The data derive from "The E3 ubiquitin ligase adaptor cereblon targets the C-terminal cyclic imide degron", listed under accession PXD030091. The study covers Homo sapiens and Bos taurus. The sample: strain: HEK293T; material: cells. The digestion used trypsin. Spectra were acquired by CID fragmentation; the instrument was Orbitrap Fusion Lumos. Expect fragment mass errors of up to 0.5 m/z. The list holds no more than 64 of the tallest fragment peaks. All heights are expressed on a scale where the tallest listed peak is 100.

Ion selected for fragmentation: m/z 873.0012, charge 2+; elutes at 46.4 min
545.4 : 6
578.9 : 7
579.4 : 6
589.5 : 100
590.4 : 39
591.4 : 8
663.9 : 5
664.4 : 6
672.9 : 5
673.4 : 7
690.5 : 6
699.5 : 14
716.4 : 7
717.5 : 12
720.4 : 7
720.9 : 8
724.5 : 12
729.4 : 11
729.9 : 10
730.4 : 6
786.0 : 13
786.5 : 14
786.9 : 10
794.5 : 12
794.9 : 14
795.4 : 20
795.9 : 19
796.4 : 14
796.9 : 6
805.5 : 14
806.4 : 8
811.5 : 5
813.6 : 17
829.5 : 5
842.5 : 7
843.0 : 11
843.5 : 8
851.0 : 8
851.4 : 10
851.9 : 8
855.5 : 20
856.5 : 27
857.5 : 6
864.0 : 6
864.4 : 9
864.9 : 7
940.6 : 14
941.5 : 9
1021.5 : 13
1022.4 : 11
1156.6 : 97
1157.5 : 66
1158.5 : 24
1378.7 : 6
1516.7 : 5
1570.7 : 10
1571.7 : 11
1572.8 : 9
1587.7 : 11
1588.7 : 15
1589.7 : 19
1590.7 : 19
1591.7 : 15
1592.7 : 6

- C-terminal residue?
  Arginine [R].

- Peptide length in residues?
  The peptide is 11 residues long.

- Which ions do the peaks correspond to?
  [(589.5, "y(5)"), (805.5, "y(7) +TD"), (1021.5, "y(9) +SE"), (1378.7, "y(10) +K[TMT6plex]"), (724.5, "b(2) +[TMT6plex]-HK[TMT6plex]"), (811.5, "b(3) +S"), (940.6, "b(4) +E"), (1156.6, "b(6) +TD"), (578.9, "b(6)++"), (672.9, "b(8)++ +TS"), (729.4, "b(9)++ +L"), (786.0, "b(10)++ +I"), (794.5, "b(3)-NH3"), (864.0, "precursor-H2O++"), (590.4, "y(5) M+1"), (806.4, "y(7) M+1"), (941.5, "b(4) M+1"), (1022.4, "y(9) M+1"), (1157.5, "b(6) M+1")]

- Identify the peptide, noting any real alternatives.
  [TMT6plex]-HK[TMT6plex]SETDTSLIR
Confidence: very high, 99%

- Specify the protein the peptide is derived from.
  T-complex protein 1 subunit zeta (CCT6A, P40227, Homo sapiens), residues 198 to 208 (not unique: other genes encoding it, 1).

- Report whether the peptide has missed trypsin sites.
  The sequence shows 1: after K2.

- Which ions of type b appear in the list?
  b2, b3, b4, b6, b8, b9 and b10.